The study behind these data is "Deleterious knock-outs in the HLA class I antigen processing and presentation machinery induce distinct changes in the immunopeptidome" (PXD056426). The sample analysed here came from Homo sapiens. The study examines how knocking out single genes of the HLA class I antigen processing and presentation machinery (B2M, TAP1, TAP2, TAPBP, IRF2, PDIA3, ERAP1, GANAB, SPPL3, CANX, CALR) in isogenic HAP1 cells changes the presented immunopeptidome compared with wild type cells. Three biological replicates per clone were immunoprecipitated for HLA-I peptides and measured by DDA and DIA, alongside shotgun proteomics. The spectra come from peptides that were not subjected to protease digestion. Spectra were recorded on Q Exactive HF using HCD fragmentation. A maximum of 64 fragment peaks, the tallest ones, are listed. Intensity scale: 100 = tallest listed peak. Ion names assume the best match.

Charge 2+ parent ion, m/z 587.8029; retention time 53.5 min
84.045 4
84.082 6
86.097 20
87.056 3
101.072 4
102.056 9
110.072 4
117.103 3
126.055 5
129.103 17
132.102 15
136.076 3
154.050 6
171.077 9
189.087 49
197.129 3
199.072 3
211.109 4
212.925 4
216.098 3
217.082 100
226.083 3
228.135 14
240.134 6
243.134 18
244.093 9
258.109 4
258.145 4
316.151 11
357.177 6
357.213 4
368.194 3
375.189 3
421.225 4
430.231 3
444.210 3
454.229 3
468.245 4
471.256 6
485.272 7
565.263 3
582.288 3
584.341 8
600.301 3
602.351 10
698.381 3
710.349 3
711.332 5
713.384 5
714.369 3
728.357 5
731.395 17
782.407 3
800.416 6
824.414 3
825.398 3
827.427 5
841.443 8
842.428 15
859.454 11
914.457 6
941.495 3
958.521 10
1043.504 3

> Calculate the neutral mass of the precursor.
1173.591 Da, found by subtracting 1.00728 from the m/z and multiplying the difference by 2.

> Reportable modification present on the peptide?
None to report.

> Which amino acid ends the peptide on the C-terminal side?
L/I = leucine or isoleucine.

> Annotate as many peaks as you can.
imm. E-H2O 84.045, imm. K-NH3 84.082, imm. L/I 86.097, imm. N 87.056, imm. Q 101.072, imm. E 102.056, y1 132.102, a2 189.087, b2-H2O 199.072, int. NE-CO 216.098, b2 217.082, int. NE-H2O 226.083, int. VQ 228.135, int. EK-H2O 240.134, y2-H2O 243.134, int. NE 244.093, int. QE 258.109, int. EK 258.145, b3 316.151, y3-H2O 357.177, int. EKV 357.213, y3 375.189, y7-H2O++ 421.225, y7++ 430.231, b4 444.210, y8-NH3++ 471.256, int. VQEK 485.272, y5-H2O 584.341, y5 602.351, y6-H2O 713.384, y6-NH3 714.369, y6 731.395, b7-H2O 782.407, b7 800.416, y7-H2O 841.443, y7-NH3 842.428, y7 859.454, b8 914.457, y8-NH3 941.495, y8 958.521, b9 1043.504

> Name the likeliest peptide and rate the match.
SEVQEKVNEL
Match probability: 0.99
Other contenders: none close

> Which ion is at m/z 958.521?
That's y8 at m/z 958.521, in other words the last 8 residues (VQEKVNEL), charge 1+.

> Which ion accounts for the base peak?
mz=217.082; ion=b2; description=the first 2 residues (SE), charge 1+